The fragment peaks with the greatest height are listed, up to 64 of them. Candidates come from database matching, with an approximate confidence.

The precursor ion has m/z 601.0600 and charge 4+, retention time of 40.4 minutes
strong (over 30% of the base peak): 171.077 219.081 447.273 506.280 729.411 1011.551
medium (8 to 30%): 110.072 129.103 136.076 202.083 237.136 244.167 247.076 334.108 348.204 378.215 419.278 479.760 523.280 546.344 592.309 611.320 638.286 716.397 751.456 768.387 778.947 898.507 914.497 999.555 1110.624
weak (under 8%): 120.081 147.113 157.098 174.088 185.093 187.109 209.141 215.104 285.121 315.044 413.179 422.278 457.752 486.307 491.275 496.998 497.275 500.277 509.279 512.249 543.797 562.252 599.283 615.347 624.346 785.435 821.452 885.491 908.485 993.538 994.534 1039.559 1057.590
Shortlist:
* DMSPSNNVVPIHVPPTTENKPK (0.99)
Mods: none; Molecular formula: C104H169N29O34S; Calculated mass: 2400.2107 Da; Mass error: +0.1 ppm; Intensity explained: 66%; Bond coverage: 13 of 21; Protein match: Ras-related protein Rab-11A (RAB11A, P62491); Residues: 188-209; Organism: Homo sapiens; Measured neutral mass: 2400.211 Da; Order taken from the database: D1-M2, P4-V8, P10-I11, P15-T16, N19-K20
Peak identities: 110.072 = Imm-H; 129.103 = y1-H2O; 147.113 = y1; 157.098 = int. SP-CO; 174.088 = int. SN-CO; 185.093 = int. SP; 202.083 = int. SN; 209.141 = int. HV-CO; 219.081 = a2; 237.136 = int. HV; 244.167 = y2; 247.076 = b2; 334.108 = b3; 348.204 = int. PIH; 413.179 = int. PSNN; 447.273 = int. VPIH; 457.752 = y8²⁺; 486.307 = y4; 497.275 = y9-H2O²⁺; 506.280 = y9²⁺; 512.249 = int. PSNNV; 611.320 = int. PSNNVV; 615.347 = y5; 624.346 = y11²⁺; 716.397 = y6; 729.411 = y13²⁺; 778.947 = y14²⁺; 914.497 = y8; 993.538 = y9-H2O; 994.534 = y9-NH3; 1011.551 = y9; 1110.624 = y10

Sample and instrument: The material is from Homo sapiens. Fragment ions were generated by HCD.